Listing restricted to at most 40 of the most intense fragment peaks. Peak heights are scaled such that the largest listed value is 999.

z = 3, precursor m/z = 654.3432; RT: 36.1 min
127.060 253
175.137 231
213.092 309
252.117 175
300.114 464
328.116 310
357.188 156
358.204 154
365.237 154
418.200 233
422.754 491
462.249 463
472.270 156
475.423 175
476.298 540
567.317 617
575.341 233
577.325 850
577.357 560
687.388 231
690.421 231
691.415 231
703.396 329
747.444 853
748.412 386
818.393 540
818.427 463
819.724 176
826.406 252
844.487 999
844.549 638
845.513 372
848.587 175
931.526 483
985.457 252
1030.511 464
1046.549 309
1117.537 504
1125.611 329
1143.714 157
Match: NHPLLQDPDSPGLTSLTR
Confidence in the match: 99%
Also possible: none
Elemental formula: C84H137N25O29
Error: +3.2 ppm
Bond coverage: 12 of 17
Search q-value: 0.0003
Order taken from the database: N1-H2, P3-L4, S15-R18
Ion assignments: internal DP 213.09 | b2 252.12 | internal DPD 328.12 | y8 2+ 422.75 | b4 462.25 | y4 476.30 | internal PLLQD 567.32 | b5 575.34 | y5 577.33 | y6 690.42 | b6 703.40 | y7 747.44 | b7 818.43 | y8 844.49 | y9 931.53 | b9 1030.51 | y10 1046.55 | b10 1117.54 | y11-H2O 1125.61

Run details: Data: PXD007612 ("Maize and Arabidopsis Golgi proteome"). Organisms in this study: Arabidopsis thaliana and Zea mays. The study compares the proteomes of ER and Golgi membranes isolated by flotation centrifugation from etiolated maize coleoptiles and young Arabidopsis leaves, focusing on cell wall synthesis enzymes. Maize Golgi membranes were further separated by free-flow electrophoresis into fractions to examine how the proteins are distributed across them. The peptides come from proteins digested with trypsin. Spectrometer: TripleTOF 5600.